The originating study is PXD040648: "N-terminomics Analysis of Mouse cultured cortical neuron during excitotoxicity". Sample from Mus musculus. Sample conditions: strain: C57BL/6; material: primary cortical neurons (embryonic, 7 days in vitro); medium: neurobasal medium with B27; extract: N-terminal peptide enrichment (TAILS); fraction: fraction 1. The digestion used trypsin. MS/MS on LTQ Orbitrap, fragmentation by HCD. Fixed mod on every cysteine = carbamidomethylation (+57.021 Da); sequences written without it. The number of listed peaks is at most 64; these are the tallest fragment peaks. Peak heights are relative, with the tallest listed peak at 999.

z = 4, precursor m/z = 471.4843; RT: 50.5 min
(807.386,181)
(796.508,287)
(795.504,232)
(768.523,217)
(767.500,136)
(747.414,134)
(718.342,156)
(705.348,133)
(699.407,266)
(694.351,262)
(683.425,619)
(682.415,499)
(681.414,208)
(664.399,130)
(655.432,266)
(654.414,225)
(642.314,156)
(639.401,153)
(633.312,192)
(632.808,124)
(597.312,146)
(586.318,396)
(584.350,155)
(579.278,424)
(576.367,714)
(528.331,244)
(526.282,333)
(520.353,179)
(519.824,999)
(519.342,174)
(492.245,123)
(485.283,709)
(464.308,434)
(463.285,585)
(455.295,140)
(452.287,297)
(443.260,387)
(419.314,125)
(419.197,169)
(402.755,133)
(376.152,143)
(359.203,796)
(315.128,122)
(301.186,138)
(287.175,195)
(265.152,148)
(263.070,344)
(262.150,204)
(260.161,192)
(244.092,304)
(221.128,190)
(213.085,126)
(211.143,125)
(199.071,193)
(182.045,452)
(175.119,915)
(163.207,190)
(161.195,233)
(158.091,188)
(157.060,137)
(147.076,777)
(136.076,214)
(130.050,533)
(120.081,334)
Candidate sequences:
* SGK[Dimethyl]YDLDFK[Dimethyl]SPDDPSR: doubtful, 35%
* another sequence or form: leaning, 65%
Precursor neutral mass: 1881.908 Da
Matched peaks:
y1	175.119
y2	262.150
y3	359.203
b3	301.186
b5	579.278
b7	807.386
b12^2+	705.348
y1-NH3	158.091
imm. F	120.081
imm. Y	136.076